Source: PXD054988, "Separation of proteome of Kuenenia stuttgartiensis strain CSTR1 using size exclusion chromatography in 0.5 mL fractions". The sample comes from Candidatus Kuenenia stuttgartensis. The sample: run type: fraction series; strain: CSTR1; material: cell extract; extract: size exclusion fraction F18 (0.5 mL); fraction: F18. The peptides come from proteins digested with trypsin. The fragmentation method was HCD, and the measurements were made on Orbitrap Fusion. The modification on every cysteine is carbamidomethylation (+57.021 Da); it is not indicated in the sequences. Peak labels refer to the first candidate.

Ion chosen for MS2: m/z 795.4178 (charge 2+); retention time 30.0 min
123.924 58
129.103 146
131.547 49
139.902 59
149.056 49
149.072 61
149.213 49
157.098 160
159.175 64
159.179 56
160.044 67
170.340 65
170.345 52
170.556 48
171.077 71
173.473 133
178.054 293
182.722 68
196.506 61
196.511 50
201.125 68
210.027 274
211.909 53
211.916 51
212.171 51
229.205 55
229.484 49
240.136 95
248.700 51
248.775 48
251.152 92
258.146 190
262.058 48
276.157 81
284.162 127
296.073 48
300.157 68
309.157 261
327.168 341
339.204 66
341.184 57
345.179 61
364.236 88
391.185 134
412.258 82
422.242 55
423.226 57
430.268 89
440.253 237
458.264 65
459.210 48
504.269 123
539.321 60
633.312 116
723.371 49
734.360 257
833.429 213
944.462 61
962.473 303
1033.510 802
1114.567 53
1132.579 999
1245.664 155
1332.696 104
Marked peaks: 276.157 y_2, 391.185 y_3, 504.269 y_4, 633.312 y_5, 734.360 y_6, 833.429 y_7, 962.473 y_8, 1033.510 y_9, 1132.579 y_10, 1245.664 y_11, 1332.696 y_12, 157.098 b_2, 258.146 b_3, 345.179 b_4, 458.264 b_5, 944.462 y_8-H2O, 1114.567 y_10-H2O, 240.136 b_3-H2O, 327.168 b_4-H2O, 440.253 b_5-H2O, 539.321 b_6-H2O, 129.103 a_2, 430.268 a_5, 201.125 int(VT), 300.157 int(VAE), 459.210 int(EVTE)
Possible sequences:
1) GVTSIVAEVTELDEK, confident, 99%
PTMs: none | Molecular formula: C68H116N16O27 | Mass error: +0.9 ppm | Explained intensity: 63% | Cleavages seen: 12 of 14 | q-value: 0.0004 | Taxon: Kuenenia stuttgartiensis